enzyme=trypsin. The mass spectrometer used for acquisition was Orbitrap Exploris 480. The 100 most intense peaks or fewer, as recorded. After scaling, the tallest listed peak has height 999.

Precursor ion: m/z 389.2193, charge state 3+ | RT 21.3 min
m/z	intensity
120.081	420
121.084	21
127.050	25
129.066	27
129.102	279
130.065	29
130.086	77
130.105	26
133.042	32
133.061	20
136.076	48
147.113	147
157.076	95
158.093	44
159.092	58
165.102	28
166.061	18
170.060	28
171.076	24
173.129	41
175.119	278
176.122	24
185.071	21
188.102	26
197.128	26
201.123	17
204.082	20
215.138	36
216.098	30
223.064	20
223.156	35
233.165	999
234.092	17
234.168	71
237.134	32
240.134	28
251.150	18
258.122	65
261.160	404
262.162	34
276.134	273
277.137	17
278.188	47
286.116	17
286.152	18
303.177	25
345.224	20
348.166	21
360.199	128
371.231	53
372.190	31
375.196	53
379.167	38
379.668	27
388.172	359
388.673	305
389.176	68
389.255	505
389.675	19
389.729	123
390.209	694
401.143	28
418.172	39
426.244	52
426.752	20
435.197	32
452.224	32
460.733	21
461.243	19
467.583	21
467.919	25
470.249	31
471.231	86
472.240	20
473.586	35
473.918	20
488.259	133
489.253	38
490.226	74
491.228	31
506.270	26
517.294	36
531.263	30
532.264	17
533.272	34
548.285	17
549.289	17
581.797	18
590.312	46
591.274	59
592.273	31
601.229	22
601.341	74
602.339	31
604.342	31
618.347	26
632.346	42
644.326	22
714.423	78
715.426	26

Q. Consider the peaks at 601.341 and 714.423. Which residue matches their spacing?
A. The spacing of 113.082 matches leucine or isoleucine (L/I), whose residue mass is 113.084.

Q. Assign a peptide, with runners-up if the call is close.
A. NTVHIIQGQR [99%]

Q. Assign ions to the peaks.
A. 158.093 [y1-NH3] | 175.119 [y1] | 176.122 [y1+i] | 188.102 [a2] | 216.098 [b2] | 286.152 [y2-NH3] | 303.177 [y2] | 360.199 [y3] | 426.244 [y7^2] | 435.197 [b4-NH3] | 452.224 [b4] | 470.249 [y4-H2O] | 471.231 [y4-NH3] | 488.259 [y4] | 517.294 [y9-H2O^2] | 548.285 [b5-NH3] | 601.341 [y5] | 602.339 [y5+i] | 714.423 [y6] | 715.426 [y6+i]

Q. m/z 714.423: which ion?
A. That's y6 at m/z 714.423, in other words the last 6 residues (IIQGQR), charge 1+.

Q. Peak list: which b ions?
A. b2 and b4.